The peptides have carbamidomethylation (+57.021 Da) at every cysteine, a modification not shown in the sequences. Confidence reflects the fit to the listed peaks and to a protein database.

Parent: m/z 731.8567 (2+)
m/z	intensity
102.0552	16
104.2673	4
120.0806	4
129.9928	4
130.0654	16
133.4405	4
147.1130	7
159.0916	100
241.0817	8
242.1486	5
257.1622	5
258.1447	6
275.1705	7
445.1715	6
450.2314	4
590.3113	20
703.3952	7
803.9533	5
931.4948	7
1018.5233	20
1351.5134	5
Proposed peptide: [+42.0106]-SEWSDLLSDLQK
Certainty: 99%
Mods: acetylation on the N-terminus | Monoisotopic mass: 1461.6987 Da | Mass error: +0.1 ppm | Share of listed intensity explained: 80% | Backbone bonds with an ion: 6 of 11 | Protein match: ATP-dependent 6-phosphofructokinase, muscle type (PFKM, P08237)
Identified fragments:
102.0552	16	a1
104.2673	4	n/a
120.0806	4	n/a
129.9928	4	n/a
130.0654	16	n/a
133.4405	4	n/a
147.1130	7	y1
159.0916	100	imm W
241.0817	8	b2-H2O
242.1486	5	int LQ
257.1622	5	n/a
258.1447	6	y2-NH3
275.1705	7	y2
445.1715	6	b3
450.2314	4	n/a
590.3113	20	y5
703.3952	7	y6
803.9533	5	n/a
931.4948	7	y8
1018.5233	20	y9
1351.5134	5	n/a

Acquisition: Species sampled: Homo sapiens. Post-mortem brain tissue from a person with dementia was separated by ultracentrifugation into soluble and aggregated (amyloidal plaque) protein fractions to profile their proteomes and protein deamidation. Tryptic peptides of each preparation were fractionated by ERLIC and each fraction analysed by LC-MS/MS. Brain homogenized in SDS buffer, ultracentrifuged; pellet solubilized in formic acid; reduced, alkylated, trypsin digested; ERLIC (amine column) fractionation into ~26 fractions; nano C18 LC on Q Exactive, data-dependent HCD top10. Sample conditions: run type: fraction series; material: post-mortem brain tissue; clinical group: dementia; fraction: ERLIC fraction 15. Protein cleavage by trypsin. Which fragmentation method? HCD.